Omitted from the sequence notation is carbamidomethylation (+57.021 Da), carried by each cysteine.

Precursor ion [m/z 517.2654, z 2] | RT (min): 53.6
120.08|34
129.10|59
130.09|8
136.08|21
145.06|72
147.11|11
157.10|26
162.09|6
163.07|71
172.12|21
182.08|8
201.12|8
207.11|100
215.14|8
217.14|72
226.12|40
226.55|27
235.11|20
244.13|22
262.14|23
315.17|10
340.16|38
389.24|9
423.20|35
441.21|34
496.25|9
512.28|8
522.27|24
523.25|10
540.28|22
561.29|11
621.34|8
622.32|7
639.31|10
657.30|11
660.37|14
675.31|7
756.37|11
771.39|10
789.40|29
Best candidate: MIEVGDLEK
Estimated confidence: 99%
Modified residues: none
Error: +0.1 ppm
Cleavages seen: 5 of 8
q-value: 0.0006
Source protein: Elongation factor P (efp, H9UAD0)
Position in protein: 1-9
Fragment ions: 147.11: y1 | 389.24: y3 | 561.29: y5 | 660.37: y6 | 789.40: y7 | 129.10: y1-H2O | 130.09: y1-NH3 | 771.39: y7-H2O | 217.14: a2

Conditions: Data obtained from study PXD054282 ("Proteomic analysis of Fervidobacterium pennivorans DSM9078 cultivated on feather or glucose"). The sample material stems from Fervidobacterium pennivorans DSM 9078. The sample: strain: DSM 9078; genome: CP003260. The digestion used trypsin. The spectra were recorded on Orbitrap Exploris 480.